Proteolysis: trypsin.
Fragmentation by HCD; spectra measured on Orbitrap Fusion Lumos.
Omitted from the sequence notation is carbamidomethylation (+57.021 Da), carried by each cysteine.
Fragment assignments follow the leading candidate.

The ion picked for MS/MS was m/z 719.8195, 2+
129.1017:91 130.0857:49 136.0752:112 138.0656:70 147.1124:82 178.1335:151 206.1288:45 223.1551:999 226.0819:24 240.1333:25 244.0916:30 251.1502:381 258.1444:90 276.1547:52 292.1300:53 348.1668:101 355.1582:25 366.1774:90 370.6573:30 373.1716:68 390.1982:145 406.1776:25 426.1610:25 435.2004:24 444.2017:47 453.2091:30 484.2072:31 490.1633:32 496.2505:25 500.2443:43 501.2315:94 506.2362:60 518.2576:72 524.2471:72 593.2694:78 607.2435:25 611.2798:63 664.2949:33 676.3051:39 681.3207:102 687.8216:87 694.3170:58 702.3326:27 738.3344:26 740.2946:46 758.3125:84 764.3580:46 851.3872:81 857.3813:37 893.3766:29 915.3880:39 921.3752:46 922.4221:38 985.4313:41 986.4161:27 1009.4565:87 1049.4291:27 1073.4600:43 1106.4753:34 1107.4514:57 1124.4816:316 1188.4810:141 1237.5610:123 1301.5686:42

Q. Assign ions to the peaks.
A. 147.1124 y1 +K, 276.1547 y2 +E, 390.1982 y3 +N, 518.2576 y4 +Q, 681.3207 y5 +Y, 915.3880 y7 +SM(ox), 986.4161 y8 +A, 1073.4600 y9 +S, 1188.4810 y10 +D, 1301.5686 y11 +I, 251.1502 b2 +HI, 366.1774 b3 +D, 453.2091 b4 +S, 524.2471 b5 +A, 611.2798 b6 +S, 758.3125 b7 +M(ox), 921.3752 b8 +Y, 1049.4291 b9 +Q, 129.1017 y1-H2O, 130.0857 y1-NH3, 258.1444 y2-H2O, 373.1716 y3-NH3, 500.2443 y4-H2O, 501.2315 y4-NH3, 664.2949 y5-NH3, 764.3580 y6-CH4SO, 851.3872 y7-CH4SO, 922.4221 y8-CH4SO, 1009.4565 y9-CH4SO, 1124.4816 y10-CH4SO, 1237.5610 y11-CH4SO, 348.1668 b3-H2O, 435.2004 b4-H2O, 506.2362 b5-H2O, 593.2694 b6-H2O, 694.3170 b7-CH4SO, 740.2946 b7-H2O, 370.6573 b7-H2O^2, 857.3813 b8-CH4SO, 985.4313 b9-CH4SO, 223.1551 a2, 496.2505 a5, 893.3766 a8, 687.8216 p-CH4SO^2, 226.0819 NE-H2O internal, 244.0916 NE internal, 292.1300 YQ internal, 136.0752 immonium Y

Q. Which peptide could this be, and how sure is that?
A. {"HIDSASM(ox)YQNEK": 0.99}

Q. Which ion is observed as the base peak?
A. m/z 223.1551 is identified as a2, representing the first 2 residues (HI), charge 1+, minus CO.

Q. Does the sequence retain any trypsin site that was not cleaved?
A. None present.

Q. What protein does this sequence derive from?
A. Estradiol 17 beta-dehydrogenase 5 (Akr1c6, P70694), residues 48 to 59.